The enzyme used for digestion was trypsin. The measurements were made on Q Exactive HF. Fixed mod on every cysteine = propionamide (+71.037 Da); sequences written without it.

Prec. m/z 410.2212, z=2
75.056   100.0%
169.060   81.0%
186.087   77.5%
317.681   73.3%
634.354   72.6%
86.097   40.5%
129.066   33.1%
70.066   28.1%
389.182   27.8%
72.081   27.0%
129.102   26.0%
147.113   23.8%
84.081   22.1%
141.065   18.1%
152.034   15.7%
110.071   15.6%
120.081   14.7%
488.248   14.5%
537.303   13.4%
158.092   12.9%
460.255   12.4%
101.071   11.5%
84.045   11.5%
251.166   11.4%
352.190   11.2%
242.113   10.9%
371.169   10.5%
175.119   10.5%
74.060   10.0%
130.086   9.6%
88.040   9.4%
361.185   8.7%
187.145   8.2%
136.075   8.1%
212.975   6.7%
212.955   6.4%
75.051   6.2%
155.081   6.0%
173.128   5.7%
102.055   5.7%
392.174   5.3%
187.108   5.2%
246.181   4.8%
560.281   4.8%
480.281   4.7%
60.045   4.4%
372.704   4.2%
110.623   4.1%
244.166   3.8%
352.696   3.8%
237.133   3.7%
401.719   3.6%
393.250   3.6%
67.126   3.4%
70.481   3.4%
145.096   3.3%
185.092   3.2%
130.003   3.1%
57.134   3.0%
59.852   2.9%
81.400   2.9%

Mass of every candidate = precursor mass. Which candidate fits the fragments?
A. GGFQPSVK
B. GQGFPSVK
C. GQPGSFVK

C. Matched b and y ions: 2 for A, 5 for B and 8 for C.

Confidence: 99%
Peak assignments: 60.045 is imm(S), 70.066 is imm(P), 72.081 is imm(V), 84.045 is imm(Q-NH3), 84.081 is imm(K-NH3), 101.071 is imm(Q), 120.081 is imm(F), 129.102 is y(1)-H2O, 130.086 is y(1)-NH3, 147.113 is y(1), 155.081 is internal-PG, 158.092 is a(2), 169.060 is b(2)-NH3, 186.087 is b(2), 242.113 is internal-PGS, 246.181 is y(2), 317.681 is y(6)++, 372.704 is y(7)-H2O++, 389.182 is internal-PGSF, 393.250 is y(3), 480.281 is y(4), 488.248 is internal-PGSFV, 537.303 is y(5), 634.354 is y(6)